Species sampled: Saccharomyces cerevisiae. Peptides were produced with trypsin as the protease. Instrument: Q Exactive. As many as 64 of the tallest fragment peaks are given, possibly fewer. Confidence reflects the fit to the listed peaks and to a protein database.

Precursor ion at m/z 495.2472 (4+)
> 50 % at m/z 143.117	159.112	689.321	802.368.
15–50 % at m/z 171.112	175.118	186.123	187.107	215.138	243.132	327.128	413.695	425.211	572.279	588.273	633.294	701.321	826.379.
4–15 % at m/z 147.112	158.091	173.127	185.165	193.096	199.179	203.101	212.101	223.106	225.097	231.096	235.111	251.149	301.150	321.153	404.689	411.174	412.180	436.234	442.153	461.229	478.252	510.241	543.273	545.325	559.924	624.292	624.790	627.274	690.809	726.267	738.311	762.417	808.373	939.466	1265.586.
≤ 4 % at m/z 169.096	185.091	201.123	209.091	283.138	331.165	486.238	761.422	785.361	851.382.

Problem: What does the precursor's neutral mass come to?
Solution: That works out to 1976.960 Da: (m/z − 1.00728) × 4.

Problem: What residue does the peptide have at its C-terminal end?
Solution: It is arginine (R).

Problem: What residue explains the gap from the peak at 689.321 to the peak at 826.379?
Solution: They sit 137.058 apart, and that matches histidine (H) (residue mass 137.059).

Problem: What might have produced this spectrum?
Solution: AVIEGKDPNDIHTYSYR 99%

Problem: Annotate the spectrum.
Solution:
175.118,y1
425.211,y3
588.273,y4
689.321,y5
826.379,y6
413.695,y6^2+
939.466,y7
1265.586,y10
633.294,y10^2+
690.809,y11^2+
171.112,b2
158.091,y1-NH3
321.153,y2-NH3
808.373,y6-H2O
404.689,y6-H2O^2+
461.229,y7-H2O^2+
624.292,y10-H2O^2+
624.790,y10-NH3^2+
143.117,a2
301.150,internal GKD
327.128,internal DPN
442.153,internal DPND

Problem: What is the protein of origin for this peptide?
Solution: Peptidyl-prolyl cis-trans isomerase CPR4 (CPR4, P25334), residues 93 to 109.

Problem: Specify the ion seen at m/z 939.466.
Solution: The identity of the m/z 939.466 peak is y7: the last 7 residues (IHTYSYR), charge 1+.

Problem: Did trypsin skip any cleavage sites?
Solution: 1 skipped, after K6.

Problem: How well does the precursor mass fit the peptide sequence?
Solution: Calculated m/z: 495.2471; error: +0.2 ppm.